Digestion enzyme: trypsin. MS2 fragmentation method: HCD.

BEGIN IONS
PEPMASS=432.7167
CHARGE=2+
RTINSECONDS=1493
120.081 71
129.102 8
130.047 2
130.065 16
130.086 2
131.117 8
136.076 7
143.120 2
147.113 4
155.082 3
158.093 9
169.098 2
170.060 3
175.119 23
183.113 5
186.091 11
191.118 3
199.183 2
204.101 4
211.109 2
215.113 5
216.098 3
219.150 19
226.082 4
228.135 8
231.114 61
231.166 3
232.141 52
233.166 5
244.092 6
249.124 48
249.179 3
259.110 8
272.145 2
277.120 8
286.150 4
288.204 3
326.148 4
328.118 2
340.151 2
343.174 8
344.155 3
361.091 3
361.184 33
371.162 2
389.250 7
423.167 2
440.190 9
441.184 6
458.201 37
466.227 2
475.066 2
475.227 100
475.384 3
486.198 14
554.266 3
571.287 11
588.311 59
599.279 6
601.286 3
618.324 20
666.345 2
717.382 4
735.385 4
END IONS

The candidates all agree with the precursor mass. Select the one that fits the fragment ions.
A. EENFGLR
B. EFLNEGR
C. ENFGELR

Choose B, EFLNEGR. b and y ions with a match: 3 for A, 7 for B and 4 for C.

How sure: near certain, 99%
Peak assignments: 175.119 is y1 | 232.141 is y2 | 361.184 is y3 | 475.227 is y4 | 588.311 is y5 | 735.385 is y6 | 277.120 is b2 | 158.093 is y1-NH3 | 215.113 is y2-NH3 | 343.174 is y3-H2O | 344.155 is y3-NH3 | 458.201 is y4-NH3 | 571.287 is y5-NH3 | 259.110 is b2-H2O | 249.124 is a2 | 216.098 is int. NE-CO | 226.082 is int. NE-H2O | 228.135 is int. LN | 244.092 is int. NE | 120.081 is imm. F